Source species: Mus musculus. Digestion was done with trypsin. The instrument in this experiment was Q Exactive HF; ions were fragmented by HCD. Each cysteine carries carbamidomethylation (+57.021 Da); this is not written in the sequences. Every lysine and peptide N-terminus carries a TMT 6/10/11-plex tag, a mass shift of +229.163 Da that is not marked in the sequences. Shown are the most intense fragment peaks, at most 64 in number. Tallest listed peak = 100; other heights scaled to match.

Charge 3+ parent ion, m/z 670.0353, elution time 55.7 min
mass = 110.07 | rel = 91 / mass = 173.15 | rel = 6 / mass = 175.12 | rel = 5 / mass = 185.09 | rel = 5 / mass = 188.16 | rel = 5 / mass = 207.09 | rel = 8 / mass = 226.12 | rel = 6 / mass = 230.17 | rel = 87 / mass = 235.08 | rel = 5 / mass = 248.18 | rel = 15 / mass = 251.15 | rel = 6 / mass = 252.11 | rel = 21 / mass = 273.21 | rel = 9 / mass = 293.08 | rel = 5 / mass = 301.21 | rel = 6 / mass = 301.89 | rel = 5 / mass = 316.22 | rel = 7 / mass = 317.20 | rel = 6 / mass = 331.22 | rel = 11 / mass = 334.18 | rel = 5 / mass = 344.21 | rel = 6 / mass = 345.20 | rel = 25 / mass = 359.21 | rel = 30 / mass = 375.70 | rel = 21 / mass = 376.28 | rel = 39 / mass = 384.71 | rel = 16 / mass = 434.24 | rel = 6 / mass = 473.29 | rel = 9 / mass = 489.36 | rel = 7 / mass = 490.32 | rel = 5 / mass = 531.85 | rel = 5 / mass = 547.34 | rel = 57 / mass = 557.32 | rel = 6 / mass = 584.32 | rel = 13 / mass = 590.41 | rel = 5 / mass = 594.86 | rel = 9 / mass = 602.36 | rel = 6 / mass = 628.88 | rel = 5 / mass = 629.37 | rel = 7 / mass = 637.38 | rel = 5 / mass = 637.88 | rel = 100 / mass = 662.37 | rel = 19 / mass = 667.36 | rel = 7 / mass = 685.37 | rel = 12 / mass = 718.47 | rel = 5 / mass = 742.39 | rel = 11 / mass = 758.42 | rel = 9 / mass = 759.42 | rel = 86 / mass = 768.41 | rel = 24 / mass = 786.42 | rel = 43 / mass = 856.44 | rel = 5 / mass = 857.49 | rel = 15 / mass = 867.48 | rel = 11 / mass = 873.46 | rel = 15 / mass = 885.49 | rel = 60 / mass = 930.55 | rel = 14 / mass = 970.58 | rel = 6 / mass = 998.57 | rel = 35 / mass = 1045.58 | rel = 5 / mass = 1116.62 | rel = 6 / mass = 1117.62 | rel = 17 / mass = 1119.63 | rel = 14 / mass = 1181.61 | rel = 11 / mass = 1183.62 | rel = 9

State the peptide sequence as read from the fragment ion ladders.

Given a precursor m/z of 670.0353 and a charge of 3+, the neutral mass equals 2007.084 Da.

y series from the C-terminal end, starting value H2O + H+ (19.018):
y1 376.28: +357.26 = K(+229.16)
y2 490.32: +114.04 = N
y3 547.34: +57.02 = G
y4 662.37: +115.03 = D
y5 759.42: +97.05 = P
y6 873.46: +114.04 = N
Spacing between the final y ion and MH+: 1134.63 = residues not identified by this step

The b-ion series, read from the N-terminus, with a start of 1.007 (one proton):
b1 359.21: +358.20 = E with the terminal +229.16
b3 584.32: +225.11 = maybe P + Q; order not shown
b4 685.37: +101.05 = T
b5 786.42: +101.05 = T
b6 885.49: +99.07 = V
b7 998.57: +113.08 = L/I

The complement of y 873.46 lies 137.07 from b 998.57: H

The steps fix E<225.11>TTVLHNPDGNK, where a mass stands for residues that they leave open. L = Leu or Ile.

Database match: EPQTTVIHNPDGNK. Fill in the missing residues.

Gap 225.11 -> PQ (225.111)
Peptide mass: 2007.079 Da (calculated).

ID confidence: 99%
Interpreted peaks:
- 110.07: immonium H
- 226.12: internal PQ
- 230.17: cleaved tag
- 251.15: internal IH
- 252.11: internal HN
- 331.22: a1
- 359.21: b1
- 376.28: y1
- 473.29: y2-NH3
- 490.32: y2
- 547.34: y3
- 584.32: b3
- 662.37: y4
- 667.36: b4-H2O
- 685.37: b4
- 742.39: y5-NH3
- 758.42: a5
- 759.42: y5
- 768.41: b5-H2O
- 786.42: b5
- 856.44: y6-NH3
- 857.49: a6
- 867.48: b6-H2O
- 873.46: y6
- 885.49: b6
- 970.58: a7
- 998.57: b7
- 1117.62: b8-H2O